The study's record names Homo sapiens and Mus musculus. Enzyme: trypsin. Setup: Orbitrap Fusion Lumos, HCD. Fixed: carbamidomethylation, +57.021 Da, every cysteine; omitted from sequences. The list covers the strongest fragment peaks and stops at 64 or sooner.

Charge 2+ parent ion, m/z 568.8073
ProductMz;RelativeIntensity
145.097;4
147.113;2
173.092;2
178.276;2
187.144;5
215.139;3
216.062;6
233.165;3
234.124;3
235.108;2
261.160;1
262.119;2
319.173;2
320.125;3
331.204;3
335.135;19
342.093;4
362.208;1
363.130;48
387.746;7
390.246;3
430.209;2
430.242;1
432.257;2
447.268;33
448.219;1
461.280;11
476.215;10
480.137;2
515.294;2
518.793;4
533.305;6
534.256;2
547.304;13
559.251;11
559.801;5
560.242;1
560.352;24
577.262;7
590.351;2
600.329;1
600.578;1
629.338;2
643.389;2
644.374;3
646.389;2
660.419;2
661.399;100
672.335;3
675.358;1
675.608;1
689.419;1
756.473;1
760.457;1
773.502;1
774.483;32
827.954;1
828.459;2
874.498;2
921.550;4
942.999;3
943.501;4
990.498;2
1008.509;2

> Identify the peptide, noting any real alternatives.
[+43.0058]-GDFITIGSRK
Certainty: 90%

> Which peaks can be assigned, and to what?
{"y1 +K": 147.113, "y3 +SR": 390.246, "y4 +G": 447.268, "y5 +I": 560.352, "y6 +T": 661.399, "y6^2+": 331.204, "y7 +I": 774.483, "y7^2+": 387.746, "y8 +F": 921.550, "y8^2+": 461.280, "y9^2+ +D": 518.793, "b2 +[+43.0058]-GD": 216.062, "b3 +F": 363.130, "b4 +I": 476.215, "b5 +T": 577.262, "b9": 990.498, "y4-NH3": 430.242, "y6-H2O": 643.389, "y6-NH3": 644.374, "y7-H2O": 756.473, "b5-H2O": 559.251, "b6-H2O": 672.335, "a3": 335.135, "a4": 448.219, "precursor-H2O^2+": 559.801, "internal-IT-CO": 187.144, "internal-IT": 215.139, "internal-FI-CO": 233.165, "internal-FI": 261.160, "internal-FIT": 362.208}

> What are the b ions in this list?
b2, b3, b4, b5 and b9.

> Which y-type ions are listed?
y1, y3, y4, y5, y6, y7, y8 and y9.

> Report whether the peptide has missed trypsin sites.
1 left uncut: after R9.

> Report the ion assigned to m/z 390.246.
The peak at m/z 390.246 belongs to y3, i.e. the last 3 residues (SRK), charge 1+.